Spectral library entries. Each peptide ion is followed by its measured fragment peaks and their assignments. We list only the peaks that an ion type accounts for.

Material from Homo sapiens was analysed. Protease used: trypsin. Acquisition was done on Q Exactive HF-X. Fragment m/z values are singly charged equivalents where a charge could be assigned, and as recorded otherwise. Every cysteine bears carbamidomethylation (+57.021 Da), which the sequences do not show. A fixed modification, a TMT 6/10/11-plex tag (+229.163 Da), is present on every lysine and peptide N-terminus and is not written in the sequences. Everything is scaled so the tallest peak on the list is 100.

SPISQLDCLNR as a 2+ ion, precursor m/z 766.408
112.09 : 3 R-NH3 immonium
133.04 : 6 C(cam) immonium
158.09 : 4 y1-NH3
175.12 : 21 y1
216.10 : 3 int(SQ)
230.17 : 73 cleaved tag
272.14 : 7 y2-NH3
289.16 : 3 y2
289.21 : 17 a1
317.20 : 30 b1
389.15 : 2 int(LDC)
402.25 : 2 y3
499.35 : 5 a3
527.34 : 11 b3
545.25 : 3 y4-NH3
562.28 : 39 y4
614.37 : 5 b4
654.35 : 3 int(PISQLD)
677.31 : 4 y5
742.43 : 10 b5
757.41 : 4 precursor-H2O++
757.90 : 6 precursor-NH3++
790.39 : 4 y6
855.52 : 5 b6
918.45 : 2 y7
952.53 : 2 b7-H2O
970.54 : 17 b7
1005.48 : 12 y8
1118.57 : 3 y9
1130.57 : 4 b8
1198.59 : 3 y10-NH3
1215.62 : 35 y10
1531.81 : 100 precursor
Confidence: 0.99

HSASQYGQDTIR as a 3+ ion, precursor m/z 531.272
101.07 : 32 Q immonium
110.07 : 7 H immonium
136.08 : 85 Y immonium
158.09 : 12 y1-NH3
175.12 : 60 y1
184.12 : 14 b1++
186.09 : 8 int(GQ)
216.10 : 10 int(SQ)
218.63 : 27 b2-H2O++
227.63 : 38 b2++
230.17 : 50 cleaved tag
271.18 : 7 y2-NH3
288.20 : 8 y2
306.67 : 20 b4++
339.23 : 10 a1
367.23 : 59 b1
389.25 : 49 y3
426.27 : 7 a2
436.25 : 14 b2-H2O
454.26 : 45 b2
487.25 : 7 y4-NH3
497.30 : 8 a3
504.28 : 26 y4
507.29 : 38 b3-H2O
525.30 : 74 b3
584.33 : 9 a4
594.32 : 66 b4-H2O
612.33 : 38 b4
615.31 : 8 y5-NH3
632.34 : 18 y5
672.33 : 14 y6-NH3
689.36 : 100 y6
712.39 : 8 a5
722.38 : 25 b5-H2O
740.39 : 41 b5
852.42 : 60 y7
963.45 : 18 y8-NH3
Confidence: 0.99

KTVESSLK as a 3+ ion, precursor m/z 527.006
230.17 : 21 cleaved tag
376.28 : 11 y1
489.36 : 6 y2
559.43 : 5 a1
576.39 : 4 y3
587.43 : 4 b1
660.48 : 5 a2
663.42 : 9 y4
688.48 : 7 b2
759.55 : 11 a3
774.46 : 1 y5-H2O
787.54 : 5 b3
792.47 : 7 y5
888.59 : 5 a4
891.54 : 3 y6
916.59 : 11 b4
975.63 : 2 a5
992.58 : 4 y7
1003.62 : 7 b5
1062.66 : 5 a6
1072.64 : 3 b6-H2O
1090.66 : 8 b6
1175.75 : 3 a7
1185.73 : 2 b7-H2O
1203.74 : 3 b7
1579.01 : 100 precursor
Confidence: 0.99

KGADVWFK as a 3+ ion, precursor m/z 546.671
120.08 : 2 F immonium
159.09 : 9 W immonium
230.17 : 18 cleaved tag
294.22 : 1 b1++
376.28 : 17 y1
523.34 : 22 y2
559.43 : 3 a1
587.43 : 2 b1
616.45 : 1 a2
644.45 : 3 b2
687.49 : 6 a3
692.40 : 2 y3-NH3
709.42 : 13 y3
715.49 : 4 b3
808.49 : 14 y4
830.51 : 100 b4
901.59 : 3 a5
923.52 : 2 y5
929.58 : 18 b5
1051.58 : 4 y7
1087.67 : 10 a6
1115.66 : 13 b6
1234.73 : 2 a7
1262.73 : 4 b7
1638.00 : 62 precursor
Confidence: 0.99